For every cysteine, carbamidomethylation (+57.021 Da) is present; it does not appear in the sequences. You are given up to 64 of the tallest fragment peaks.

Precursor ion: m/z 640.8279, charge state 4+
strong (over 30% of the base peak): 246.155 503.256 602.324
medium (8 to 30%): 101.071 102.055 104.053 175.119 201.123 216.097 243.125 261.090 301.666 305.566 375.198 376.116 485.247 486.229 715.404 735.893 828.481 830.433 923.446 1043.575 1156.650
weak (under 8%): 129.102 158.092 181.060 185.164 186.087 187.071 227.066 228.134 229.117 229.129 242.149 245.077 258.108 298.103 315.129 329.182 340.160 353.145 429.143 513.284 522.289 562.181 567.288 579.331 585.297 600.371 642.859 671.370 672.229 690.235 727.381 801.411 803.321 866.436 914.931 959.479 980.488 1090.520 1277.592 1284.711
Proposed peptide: KKLETDISQIQGEMEDIVQEAR
Confidence: 0.99
Formula: C107H182N30O40S; Mass error: -1.0 ppm; Explained intensity: 91%; Backbone bonds with an ion: 17 of 21; Measured neutral mass: 2559.282 Da; Order not fixed by the main ion series: L3-T5, S8-Q9
Explained peaks:
101.071 Q immonium
102.055 E immonium
104.053 M immonium
129.102 b2^2
158.092 y1-17
175.119 y1
186.087 internal QG
187.071 internal GE
201.123 internal IS
216.097 internal SQ
227.066 internal ED-18
228.134 internal VQ
229.117 internal DI
229.129 y2-17
242.149 internal QI
243.125 y4-18^2
245.077 internal ED
246.155 y2
258.108 internal QE
261.090 internal EM
301.666 y5^2
315.129 internal QGE
329.182 internal ISQ
375.198 y3
376.116 internal MED
485.247 y4-18
486.229 y4-17
503.256 y4
513.284 b9-18^2
522.289 b9^2
585.297 y5-17
600.371 b5
602.324 y5
642.859 b11^2
671.370 b12^2
715.404 b6
727.381 b13-17^2
735.893 b13^2
801.411 b14^2
828.481 b7
830.433 y7
914.931 b16-17^2
923.446 b16^2
959.479 y8
1043.575 b9
1090.520 y9
1156.650 b10
1284.711 b11

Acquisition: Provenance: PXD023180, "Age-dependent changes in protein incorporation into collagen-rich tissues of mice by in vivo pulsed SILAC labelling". This one is from Mus musculus. Sample conditions: treatment: pulsed SILAC heavy lysine diet. Protease: trypsin. Dissociation method: HCD.